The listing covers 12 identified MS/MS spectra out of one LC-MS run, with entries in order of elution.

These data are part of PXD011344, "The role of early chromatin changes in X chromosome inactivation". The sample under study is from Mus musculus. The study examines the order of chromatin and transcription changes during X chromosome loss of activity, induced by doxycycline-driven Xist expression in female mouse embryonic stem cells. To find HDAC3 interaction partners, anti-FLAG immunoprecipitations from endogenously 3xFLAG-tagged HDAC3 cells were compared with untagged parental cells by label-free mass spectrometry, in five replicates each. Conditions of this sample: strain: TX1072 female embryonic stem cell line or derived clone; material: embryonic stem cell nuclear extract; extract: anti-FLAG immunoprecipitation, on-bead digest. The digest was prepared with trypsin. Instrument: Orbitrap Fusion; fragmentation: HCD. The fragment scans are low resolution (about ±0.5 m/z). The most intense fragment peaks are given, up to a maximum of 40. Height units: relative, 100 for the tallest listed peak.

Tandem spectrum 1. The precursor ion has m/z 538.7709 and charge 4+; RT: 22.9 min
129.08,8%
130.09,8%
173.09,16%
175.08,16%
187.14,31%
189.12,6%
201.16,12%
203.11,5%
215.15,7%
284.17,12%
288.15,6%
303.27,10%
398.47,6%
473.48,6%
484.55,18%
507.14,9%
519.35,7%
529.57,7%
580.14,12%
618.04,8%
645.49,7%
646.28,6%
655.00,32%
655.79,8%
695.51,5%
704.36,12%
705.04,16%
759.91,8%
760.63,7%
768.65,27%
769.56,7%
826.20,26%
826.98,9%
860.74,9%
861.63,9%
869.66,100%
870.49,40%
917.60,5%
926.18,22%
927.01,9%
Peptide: LSTLSDQVNQRDFESEKR, high
Matched intensity: 55%
Protein's organism: Mus musculus
Residues whose order the peaks leave open: L1-S2, N9-D12, F13-E14, S15-E16
Annotation:
175.08 y(1)
303.27 y(2)
519.35 y(4)
398.47 y(6)++
655.00 y(10)++
704.36 y(11)++
768.65 y(12)++
826.20 y(13)++
869.66 y(14)++
580.14 y(14)+++
926.18 y(15)++
201.16 b(2)
695.51 y(11)-H2O++
284.17 b(3)-H2O
173.09 a(2)

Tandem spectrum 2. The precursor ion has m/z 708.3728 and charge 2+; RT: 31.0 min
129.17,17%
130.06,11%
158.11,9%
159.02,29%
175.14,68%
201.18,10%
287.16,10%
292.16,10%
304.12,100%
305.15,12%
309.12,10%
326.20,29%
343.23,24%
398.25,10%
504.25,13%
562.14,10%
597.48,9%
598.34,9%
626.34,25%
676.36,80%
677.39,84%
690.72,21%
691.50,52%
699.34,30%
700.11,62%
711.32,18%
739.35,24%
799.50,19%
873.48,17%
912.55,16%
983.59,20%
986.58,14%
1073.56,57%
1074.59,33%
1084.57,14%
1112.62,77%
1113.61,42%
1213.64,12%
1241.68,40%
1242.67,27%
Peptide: WRSLQQLAEER, high
Matched intensity: 57%
Protein's organism: Mus musculus
Residues whose order the peaks leave open: W1-R2
Annotation:
175.14 y(1)
304.12 y(2)
504.25 y(4)
309.12 y(5)++
873.48 y(7)
986.58 y(8)
1073.56 y(9)
343.23 b(2)
799.50 b(6)
912.55 b(7)
983.59 b(8)
1112.62 b(9)
1241.68 b(10)
158.11 y(1)-NH3
287.16 y(2)-NH3
326.20 b(2)-NH3
1213.64 a(10)
699.34 parent-H2O++
1074.59 y(9) iso1
1113.61 b(9) iso1
1242.67 b(10) iso1

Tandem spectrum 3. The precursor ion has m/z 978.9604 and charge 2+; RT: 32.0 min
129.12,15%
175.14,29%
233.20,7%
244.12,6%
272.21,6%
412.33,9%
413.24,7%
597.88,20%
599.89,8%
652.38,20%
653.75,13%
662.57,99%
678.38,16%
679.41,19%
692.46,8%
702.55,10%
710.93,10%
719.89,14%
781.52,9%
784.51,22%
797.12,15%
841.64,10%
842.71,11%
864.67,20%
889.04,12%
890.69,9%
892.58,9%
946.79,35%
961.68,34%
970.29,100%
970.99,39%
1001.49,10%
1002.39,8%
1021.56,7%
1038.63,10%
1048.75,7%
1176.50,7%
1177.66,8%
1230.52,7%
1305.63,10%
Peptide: LFEEDEREKEQFCVR, high
Matched intensity: 54%
Protein's organism: Mus musculus
Residues whose order the peaks leave open: L1-E3, Q11-C13
Annotation:
175.14 y(1)
652.38 y(5)
781.52 y(6)
1038.63 y(8)
597.88 y(9)++
662.57 y(10)++
719.89 y(11)++
784.51 y(12)++
1048.75 b(8)
1305.63 b(10)
842.71 b(13)++
1021.56 y(8)-NH3
1177.66 y(9)-NH3
710.93 y(11)-H2O++
244.12 b(2)-NH3
233.20 a(2)
970.29 parent-H2O++

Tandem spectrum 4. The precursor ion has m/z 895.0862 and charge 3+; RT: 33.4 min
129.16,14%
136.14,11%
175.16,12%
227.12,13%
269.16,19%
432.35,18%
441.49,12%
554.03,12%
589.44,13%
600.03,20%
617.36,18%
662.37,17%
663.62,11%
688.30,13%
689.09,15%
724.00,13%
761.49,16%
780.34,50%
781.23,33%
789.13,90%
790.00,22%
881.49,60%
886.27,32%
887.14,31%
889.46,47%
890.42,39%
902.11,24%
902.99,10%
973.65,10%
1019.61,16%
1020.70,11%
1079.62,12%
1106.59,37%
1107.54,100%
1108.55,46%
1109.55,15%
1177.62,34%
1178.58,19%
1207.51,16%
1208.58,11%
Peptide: RSEMLYTPEPNGMASEEVTEKER, high
Matched intensity: 71%
Protein's organism: Mus musculus
Residues whose order the peaks leave open: R1-L5, P8-E9, P10-G12, T19-E20, K21-E22
Annotation:
175.16 y(1)
432.35 y(3)
662.37 y(5)
761.49 y(6)
1019.61 y(8)
1106.59 y(9)
554.03 y(9)++
1177.62 y(10)
789.13 y(14)++
902.11 y(16)++
617.36 b(5)
780.34 b(6)
881.49 b(7)
441.49 b(7)++
1107.54 b(9)
688.30 b(12)++
227.12 b(2)-NH3
129.16 a(1)
1079.62 a(9)
589.44 y(10)++ or a(5)
889.46 parent-H2O+++
136.14 immonium Y
1020.70 y(8) iso1
1108.55 b(9) iso1
1178.58 y(10) iso1

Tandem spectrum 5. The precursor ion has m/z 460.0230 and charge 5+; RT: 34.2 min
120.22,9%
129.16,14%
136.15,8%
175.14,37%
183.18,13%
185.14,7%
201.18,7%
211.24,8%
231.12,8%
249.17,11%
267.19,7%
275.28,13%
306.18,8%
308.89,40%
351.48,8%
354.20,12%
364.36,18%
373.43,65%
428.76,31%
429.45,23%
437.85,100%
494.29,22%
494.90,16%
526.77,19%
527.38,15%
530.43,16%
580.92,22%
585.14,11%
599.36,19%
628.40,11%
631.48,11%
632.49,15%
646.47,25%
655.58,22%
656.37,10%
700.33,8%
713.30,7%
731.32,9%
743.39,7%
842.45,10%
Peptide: SEHETFKFTSDLEEGRLDR, fairly high
Matched intensity: 46%
Protein's organism: Mus musculus
Residues whose order the peaks leave open: S1-H3, E4-F6, K7-D11, G15-D18
Annotation:
175.14 y(1)
308.89 y(5)++
373.43 y(6)++
437.85 y(7)++
494.29 y(8)++
354.20 b(3)
731.32 b(6)
655.58 b(11)++
713.30 b(6)-H2O
842.45 b(7)-NH3
120.22 immonium F

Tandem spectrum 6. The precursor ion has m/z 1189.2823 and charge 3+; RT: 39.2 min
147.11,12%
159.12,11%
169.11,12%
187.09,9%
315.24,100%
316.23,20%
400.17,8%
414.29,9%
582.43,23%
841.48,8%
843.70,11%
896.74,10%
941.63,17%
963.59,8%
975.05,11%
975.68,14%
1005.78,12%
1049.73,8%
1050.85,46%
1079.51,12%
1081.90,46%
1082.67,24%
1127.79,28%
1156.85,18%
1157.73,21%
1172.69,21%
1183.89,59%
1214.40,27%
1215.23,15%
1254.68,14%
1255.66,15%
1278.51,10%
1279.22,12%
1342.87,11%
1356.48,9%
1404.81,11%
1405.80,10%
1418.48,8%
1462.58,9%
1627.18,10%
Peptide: SVSGSPEPAAKKPPAPPSPVQSQSPSTNWSPAVPAK, fairly high
Matched intensity: 58%
Protein's organism: Mus musculus
Residues whose order the peaks leave open: S1-V2, S3-G4, S5-E7, P8-K11, P13-A15, P16-S18, P19-V20, S22-S24, S26-N28, W29-S30, P31-A32, P34-A35
Annotation:
147.11 y(1)
315.24 y(3)
414.29 y(4)
582.43 y(6)
1157.73 y(11)
1254.68 y(12)
1081.90 y(21)++
1214.40 y(24)++
1278.51 y(25)++
975.05 y(29)+++
1079.51 y(32)+++
187.09 b(2)
1404.81 b(15)
843.70 b(18)++
941.63 b(20)++
1005.78 b(21)++
1356.48 b(28)++
975.68 y(19)-H2O++
169.11 b(2)-H2O
400.17 b(5)-H2O
1156.85 b(24)++ or y(23)-H2O++
159.12 immonium W
1405.80 b(15) iso1

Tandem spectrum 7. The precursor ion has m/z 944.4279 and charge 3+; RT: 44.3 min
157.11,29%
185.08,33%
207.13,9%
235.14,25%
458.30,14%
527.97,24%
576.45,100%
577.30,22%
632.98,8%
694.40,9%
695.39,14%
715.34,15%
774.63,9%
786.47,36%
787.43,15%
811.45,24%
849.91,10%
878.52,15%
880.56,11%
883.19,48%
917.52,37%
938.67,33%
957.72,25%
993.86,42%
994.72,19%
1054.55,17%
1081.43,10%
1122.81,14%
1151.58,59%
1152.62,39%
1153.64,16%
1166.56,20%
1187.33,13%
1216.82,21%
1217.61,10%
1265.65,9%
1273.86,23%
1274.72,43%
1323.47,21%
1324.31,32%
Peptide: ALVDTSCSSNRDCGASLPHMAQEVSPR, fairly high
Matched intensity: 64%
Residues whose order the peaks leave open: A1-L2, D4-T5, S6-S16, Q22-E23, V24-R27
Annotation:
458.30 y(4)
715.34 y(6)
786.47 y(7)
917.52 y(8)
1054.55 y(9)
527.97 y(9)++
1151.58 y(10)
576.45 y(10)++
632.98 y(11)++
1166.56 y(22)++
1274.72 y(24)++
1324.31 y(25)++
883.19 y(25)+++
185.08 b(2)
1265.65 y(24)-H2O++
157.11 y(1)-H2O or a(2)
1122.81 y(21)++ or b(22)++
938.67 parent-H2O+++
787.43 y(7) iso1
1152.62 y(10) iso1

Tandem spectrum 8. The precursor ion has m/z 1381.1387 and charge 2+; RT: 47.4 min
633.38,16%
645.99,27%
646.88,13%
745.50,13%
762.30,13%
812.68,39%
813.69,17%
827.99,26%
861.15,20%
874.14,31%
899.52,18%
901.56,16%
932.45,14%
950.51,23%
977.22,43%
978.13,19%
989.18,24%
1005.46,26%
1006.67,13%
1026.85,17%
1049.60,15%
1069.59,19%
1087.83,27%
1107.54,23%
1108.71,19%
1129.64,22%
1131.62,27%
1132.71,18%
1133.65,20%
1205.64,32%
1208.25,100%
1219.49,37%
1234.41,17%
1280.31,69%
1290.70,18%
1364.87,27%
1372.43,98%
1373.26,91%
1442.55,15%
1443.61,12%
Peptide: SDTNEWNKNDDRLLQAVENGDAEK, fairly high
Matched intensity: 31%
Protein's organism: Mus musculus
Residues whose order the peaks leave open: S1-D2, T3-D11, R12-Q15, N19-D21, A22-K24
Annotation:
633.38 y(6)
762.30 y(7)
861.15 y(8)
932.45 y(9)
1442.55 y(13)
1280.31 y(22)++
1208.25 b(21)++
1372.43 parent-H2O++
1443.61 y(13) iso1

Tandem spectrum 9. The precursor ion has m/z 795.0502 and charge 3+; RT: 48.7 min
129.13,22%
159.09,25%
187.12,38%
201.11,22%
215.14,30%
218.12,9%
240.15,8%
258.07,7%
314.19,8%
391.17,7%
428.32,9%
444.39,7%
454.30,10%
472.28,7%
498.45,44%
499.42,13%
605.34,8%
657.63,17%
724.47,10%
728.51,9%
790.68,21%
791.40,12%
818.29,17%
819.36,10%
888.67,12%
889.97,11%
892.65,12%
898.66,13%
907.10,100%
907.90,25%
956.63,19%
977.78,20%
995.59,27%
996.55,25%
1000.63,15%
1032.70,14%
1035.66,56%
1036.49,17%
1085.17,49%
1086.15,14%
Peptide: TLVSAVPEESEMDPHVRDCIR, fairly high
Matched intensity: 53%
Protein's organism: Mus musculus
Residues whose order the peaks leave open: T1-L2, S4-A5, P7-D13, H15-D18, C19-R21
Annotation:
391.17 y(3)
898.66 y(7)
995.59 y(8)
907.10 y(15)++
605.34 y(15)+++
956.63 y(16)++
1035.66 y(18)++
1085.17 y(19)++
215.14 b(2)
314.19 b(3)
472.28 b(5)
454.30 b(5)-H2O
187.12 a(2)
444.39 a(5)
498.45 b(10)-H2O++ or y(8)++

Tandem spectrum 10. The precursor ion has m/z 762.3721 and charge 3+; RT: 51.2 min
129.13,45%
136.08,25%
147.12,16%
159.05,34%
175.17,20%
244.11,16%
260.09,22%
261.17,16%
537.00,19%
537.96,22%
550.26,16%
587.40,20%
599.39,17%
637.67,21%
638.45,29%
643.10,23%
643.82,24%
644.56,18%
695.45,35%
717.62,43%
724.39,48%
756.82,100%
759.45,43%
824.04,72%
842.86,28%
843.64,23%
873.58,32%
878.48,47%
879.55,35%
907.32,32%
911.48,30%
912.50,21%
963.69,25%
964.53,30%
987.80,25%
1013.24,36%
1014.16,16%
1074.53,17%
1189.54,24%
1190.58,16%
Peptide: DGWNQNHFITPVSTLERDR, fairly high
Matched intensity: 36%
Protein's organism: Mus musculus
Residues whose order the peaks leave open: G2-W3, N6-H7, P11-D18
Annotation:
175.17 y(1)
537.00 y(9)++
587.40 y(10)++
643.82 y(11)++
717.62 y(12)++
842.86 y(14)++
907.32 y(15)++
643.10 y(16)+++
724.39 y(18)+++
911.48 b(16)-H2O++
756.82 parent-H2O+++
159.05 immonium W

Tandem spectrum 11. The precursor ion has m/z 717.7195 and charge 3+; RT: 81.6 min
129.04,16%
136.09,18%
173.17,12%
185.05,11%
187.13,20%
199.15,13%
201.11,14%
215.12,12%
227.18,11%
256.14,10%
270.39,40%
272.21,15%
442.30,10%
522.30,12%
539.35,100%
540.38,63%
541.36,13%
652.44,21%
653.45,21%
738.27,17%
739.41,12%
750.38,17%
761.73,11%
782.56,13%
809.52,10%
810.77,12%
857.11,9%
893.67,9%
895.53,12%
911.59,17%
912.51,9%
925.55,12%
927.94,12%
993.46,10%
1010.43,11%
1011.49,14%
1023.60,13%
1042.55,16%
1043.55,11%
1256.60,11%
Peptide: LLQFHVATMVDNELPGLPR isolated at M+1, fairly high
Matched intensity: 37%
Residues whose order the peaks leave open: Q3-A7, T8-D11, N12-E13, G16-L17, P18-R19
Annotation:
272.21 y(2)
442.30 y(4)
539.35 y(5)
270.39 y(5)++
652.44 y(6)
895.53 y(8)
227.18 b(2)
809.52 b(7)
522.30 y(5)-NH3
1023.60 b(9)-H2O
199.15 a(2)

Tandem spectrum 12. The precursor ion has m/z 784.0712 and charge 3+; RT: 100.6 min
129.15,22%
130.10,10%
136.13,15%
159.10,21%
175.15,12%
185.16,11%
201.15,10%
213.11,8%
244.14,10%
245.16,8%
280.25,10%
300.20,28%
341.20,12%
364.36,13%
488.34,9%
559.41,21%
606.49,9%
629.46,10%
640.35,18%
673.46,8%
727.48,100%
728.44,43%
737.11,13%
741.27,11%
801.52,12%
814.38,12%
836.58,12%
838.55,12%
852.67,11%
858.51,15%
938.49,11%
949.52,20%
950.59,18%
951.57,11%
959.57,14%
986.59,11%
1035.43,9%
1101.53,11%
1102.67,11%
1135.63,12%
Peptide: IADPDQPVLWLDQMPAPSLSR isolated at M+1, fairly high
Matched intensity: 59%
Residues whose order the peaks leave open: I1-A2, P4-Q6, P7-V8, P15-A16, P17-S20
Annotation:
175.15 y(1)
559.41 y(5)
280.25 y(5)++
727.48 y(7)
364.36 y(7)++
858.51 y(8)
986.59 y(9)
1101.53 y(10)
185.16 b(2)
300.20 b(3)
640.35 b(6)
836.58 b(8)
949.52 b(9)
1135.63 b(10)
244.14 y(2)-H2O
673.46 b(12)-H2O++
159.10 immonium W
728.44 y(7) iso1